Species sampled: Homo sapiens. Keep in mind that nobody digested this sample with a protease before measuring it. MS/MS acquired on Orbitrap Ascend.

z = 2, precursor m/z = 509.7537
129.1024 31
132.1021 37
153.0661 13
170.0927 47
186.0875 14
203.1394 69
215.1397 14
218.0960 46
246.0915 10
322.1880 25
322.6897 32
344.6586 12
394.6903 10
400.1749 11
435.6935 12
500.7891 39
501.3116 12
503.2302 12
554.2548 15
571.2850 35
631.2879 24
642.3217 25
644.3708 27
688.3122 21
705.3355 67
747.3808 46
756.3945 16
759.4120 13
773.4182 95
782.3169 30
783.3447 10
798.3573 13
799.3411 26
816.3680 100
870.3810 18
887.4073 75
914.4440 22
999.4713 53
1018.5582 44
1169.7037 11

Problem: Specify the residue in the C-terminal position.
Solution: Leucine or isoleucine (L/I)

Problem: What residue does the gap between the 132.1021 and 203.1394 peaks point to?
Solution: Gap 71.0373: alanine (A), residue mass 71.0371.

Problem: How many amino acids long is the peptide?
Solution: Residue count: 9.

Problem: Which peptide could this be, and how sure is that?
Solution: NMKEQGQAL [near certain]

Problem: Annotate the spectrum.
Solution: y1 at 132.10, int(QG) at 186.09, y2 at 203.14, a2 at 218.10, b2 at 246.09, b6^2 at 344.66, b7-17^2 at 400.17, b8-17^2 at 435.69, b4 at 503.23, b5 at 631.29, b6 at 688.31, y7-17 at 756.39, y7 at 773.42, b7-18 at 798.36, b7-17 at 799.34, b7 at 816.37, b8-17 at 870.38, b8 at 887.41

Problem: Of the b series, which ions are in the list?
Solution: b2, b4, b5, b6, b7 and b8.

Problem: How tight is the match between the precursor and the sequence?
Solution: Using the theoretical m/z of 509.7529, one obtains an error of +1.5 ppm.

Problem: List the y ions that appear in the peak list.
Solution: y1, y2 and y7.